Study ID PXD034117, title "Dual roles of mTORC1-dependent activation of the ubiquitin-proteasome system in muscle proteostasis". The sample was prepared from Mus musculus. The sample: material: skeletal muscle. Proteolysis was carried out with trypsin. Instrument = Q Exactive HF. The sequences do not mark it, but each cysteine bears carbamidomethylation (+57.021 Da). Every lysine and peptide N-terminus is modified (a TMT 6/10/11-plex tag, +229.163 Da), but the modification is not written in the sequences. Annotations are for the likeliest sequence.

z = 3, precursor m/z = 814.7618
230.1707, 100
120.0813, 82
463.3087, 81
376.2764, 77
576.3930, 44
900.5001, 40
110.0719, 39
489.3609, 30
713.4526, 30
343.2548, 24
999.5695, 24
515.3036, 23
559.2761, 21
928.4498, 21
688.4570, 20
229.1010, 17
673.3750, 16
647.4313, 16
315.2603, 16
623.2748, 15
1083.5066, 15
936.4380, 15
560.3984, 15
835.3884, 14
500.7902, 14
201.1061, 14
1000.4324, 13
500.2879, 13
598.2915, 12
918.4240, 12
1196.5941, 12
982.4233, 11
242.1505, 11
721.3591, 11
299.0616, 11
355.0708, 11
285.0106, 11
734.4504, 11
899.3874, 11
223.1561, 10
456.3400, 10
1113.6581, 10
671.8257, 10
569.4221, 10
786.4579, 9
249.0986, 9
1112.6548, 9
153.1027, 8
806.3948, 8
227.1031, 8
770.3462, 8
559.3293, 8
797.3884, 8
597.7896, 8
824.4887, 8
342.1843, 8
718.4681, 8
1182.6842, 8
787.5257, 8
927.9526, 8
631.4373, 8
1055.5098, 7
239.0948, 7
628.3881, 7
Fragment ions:
- 110.07: immonium H
- 120.08: immonium F
- 230.17: tag ion
- 342.18: int LPM
- 376.28: y1
- 463.31: y2
- 559.28: b3-CH4SO
- 576.39: y3
- 623.27: b3
- 713.45: y4
- 770.35: b4
- 824.49: y5-NH3
- 835.39: b5-CH4SO
- 899.39: b5
- 936.44: b6-CH4SO
- 982.42: b6-H2O
- 1000.43: b6
- 1083.51: b7-CH4SO
- 1182.68: y8
- 1196.59: b8-CH4SO
Potential peptides:
1. MM(ox)DFETFLPMLQHISK, probability 0.55
2. M(ox)MDFETFLPMLQHISK, probability 0.45
The site of the modification is ambiguous.
Source protein: Myosin light chain 3 (Myl3, P09542); Position in protein: 117-132